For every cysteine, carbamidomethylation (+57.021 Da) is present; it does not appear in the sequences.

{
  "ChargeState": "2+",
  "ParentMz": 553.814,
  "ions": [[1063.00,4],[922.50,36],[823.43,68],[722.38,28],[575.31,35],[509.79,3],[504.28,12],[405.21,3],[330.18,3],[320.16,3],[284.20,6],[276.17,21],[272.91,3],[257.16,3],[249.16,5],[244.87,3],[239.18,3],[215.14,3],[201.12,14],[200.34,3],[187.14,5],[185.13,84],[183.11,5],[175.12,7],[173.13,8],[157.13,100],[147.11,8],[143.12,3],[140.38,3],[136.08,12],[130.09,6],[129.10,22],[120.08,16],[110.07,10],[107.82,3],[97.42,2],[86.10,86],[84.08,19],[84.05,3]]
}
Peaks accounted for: 175.12 y1 | 276.17 y2 | 405.21 y3 | 504.28 y4 | 575.31 y5 | 722.38 y6 | 823.43 y7 | 922.50 y8 | 185.13 b2 | 284.20 b3 | 157.13 a2 | 173.13 VT-CO internal | 183.11 VT-H2O internal | 201.12 VT internal | 320.16 TFA internal | 84.05 immonium E-H2O | 86.10 immonium L/I | 120.08 immonium F
Interpretation: AIVTFAVETR
Confidence: near certain
Elemental formula: C50H83N13O15 | Calculated mass: 1105.6132 Da | Intensity explained: 81% | Cleavages seen: 8 of 9 | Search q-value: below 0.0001

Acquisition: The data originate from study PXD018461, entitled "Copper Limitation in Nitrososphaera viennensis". The sample material stems from Nitrososphaera viennensis EN76. Sample details: strain: EN76; material: cells; treatment: copper limitation (TETA chelator); time: 13 days; extract: TRIzol protein extract. Protein digestion was performed with trypsin. These spectra were measured on Q Exactive Plus. Note that fragments of known charge are reported as if singly charged.